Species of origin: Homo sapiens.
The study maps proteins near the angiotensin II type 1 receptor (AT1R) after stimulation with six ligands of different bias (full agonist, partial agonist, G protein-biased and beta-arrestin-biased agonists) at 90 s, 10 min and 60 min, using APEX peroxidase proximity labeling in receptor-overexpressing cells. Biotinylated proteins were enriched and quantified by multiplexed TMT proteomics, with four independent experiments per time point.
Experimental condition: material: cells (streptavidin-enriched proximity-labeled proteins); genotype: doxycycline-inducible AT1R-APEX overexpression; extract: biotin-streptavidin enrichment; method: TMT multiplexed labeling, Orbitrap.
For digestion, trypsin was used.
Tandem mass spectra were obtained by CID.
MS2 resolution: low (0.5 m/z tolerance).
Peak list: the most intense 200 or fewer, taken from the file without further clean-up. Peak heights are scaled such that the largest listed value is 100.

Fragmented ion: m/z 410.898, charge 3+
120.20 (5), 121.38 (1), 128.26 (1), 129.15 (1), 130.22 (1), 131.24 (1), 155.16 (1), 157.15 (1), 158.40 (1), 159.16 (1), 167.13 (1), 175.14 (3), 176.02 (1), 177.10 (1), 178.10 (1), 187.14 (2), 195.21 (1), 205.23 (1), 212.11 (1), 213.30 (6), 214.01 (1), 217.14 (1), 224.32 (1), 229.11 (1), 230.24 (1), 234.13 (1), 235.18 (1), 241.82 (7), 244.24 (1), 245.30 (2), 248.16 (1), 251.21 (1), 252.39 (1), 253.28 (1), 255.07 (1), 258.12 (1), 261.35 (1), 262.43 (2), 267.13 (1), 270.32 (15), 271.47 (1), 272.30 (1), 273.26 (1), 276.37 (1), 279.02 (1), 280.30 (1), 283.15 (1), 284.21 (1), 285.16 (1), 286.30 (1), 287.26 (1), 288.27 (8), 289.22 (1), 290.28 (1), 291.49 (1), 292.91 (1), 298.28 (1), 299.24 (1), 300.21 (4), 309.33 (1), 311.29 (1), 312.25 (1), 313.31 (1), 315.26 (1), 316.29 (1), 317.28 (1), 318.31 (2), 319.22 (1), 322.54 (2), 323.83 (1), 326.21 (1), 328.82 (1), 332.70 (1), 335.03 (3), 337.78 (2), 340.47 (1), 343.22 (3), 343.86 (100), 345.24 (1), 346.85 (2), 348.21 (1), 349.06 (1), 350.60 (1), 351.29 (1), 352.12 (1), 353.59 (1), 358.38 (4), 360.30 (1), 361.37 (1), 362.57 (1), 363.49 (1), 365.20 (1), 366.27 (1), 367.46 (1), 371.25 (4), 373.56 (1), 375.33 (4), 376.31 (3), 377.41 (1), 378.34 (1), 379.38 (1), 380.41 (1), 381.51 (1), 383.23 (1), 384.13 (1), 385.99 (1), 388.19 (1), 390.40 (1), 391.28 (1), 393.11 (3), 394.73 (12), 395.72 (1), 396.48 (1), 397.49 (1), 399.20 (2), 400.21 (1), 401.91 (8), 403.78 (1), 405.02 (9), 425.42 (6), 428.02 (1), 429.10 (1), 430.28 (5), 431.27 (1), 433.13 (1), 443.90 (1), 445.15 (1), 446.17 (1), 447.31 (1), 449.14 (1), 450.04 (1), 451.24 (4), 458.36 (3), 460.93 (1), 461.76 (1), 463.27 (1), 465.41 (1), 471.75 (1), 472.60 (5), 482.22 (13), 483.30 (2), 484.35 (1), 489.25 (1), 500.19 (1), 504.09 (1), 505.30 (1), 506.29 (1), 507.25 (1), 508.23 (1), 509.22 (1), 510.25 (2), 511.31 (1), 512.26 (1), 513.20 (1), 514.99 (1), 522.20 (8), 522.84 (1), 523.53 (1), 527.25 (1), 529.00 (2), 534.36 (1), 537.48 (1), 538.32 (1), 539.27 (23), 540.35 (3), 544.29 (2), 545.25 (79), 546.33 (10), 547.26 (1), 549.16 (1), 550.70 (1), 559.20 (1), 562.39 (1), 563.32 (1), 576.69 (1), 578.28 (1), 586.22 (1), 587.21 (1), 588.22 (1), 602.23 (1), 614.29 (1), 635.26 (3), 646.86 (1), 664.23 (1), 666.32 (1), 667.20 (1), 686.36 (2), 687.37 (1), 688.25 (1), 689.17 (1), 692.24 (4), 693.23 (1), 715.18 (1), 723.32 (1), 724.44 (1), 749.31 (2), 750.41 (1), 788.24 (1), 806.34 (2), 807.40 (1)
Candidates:
- (tmt)-SLDFGGHLR (99%)
Mods: a TMT 6/10/11-plex tag on the N-terminus | Share of listed intensity explained: 66% | Bonds covered: 7 of 8 | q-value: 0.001 | Source protein: tRNA (34-2'-O)-methyltransferase regulator WDR6 (WDR6, Q9NNW5) | Location: 43-51 | Taxon: Homo sapiens | Neutral mass: 1229.672 Da | Termini: one end was not made by the enzyme | Order not fixed by the main ion series: S1-L2
Fragment ions: 175.14 (y1), 213.30 (y3++), 241.82 (y4++), 270.32 (y5++), 288.27 (y2), 343.86 (y6++), 375.33 (b5++), 394.73 (b6-H2O++), 405.02 (precursor-H2O+++), 430.28 (b2), 431.27 (b2 M+1), 482.22 (y4), 483.30 (y4 M+1), 522.20 (y5-NH3), 539.27 (y5), 540.35 (y5 M+1), 545.25 (b3), 546.33 (b3 M+1), 692.24 (b4), 693.23 (b4 M+1)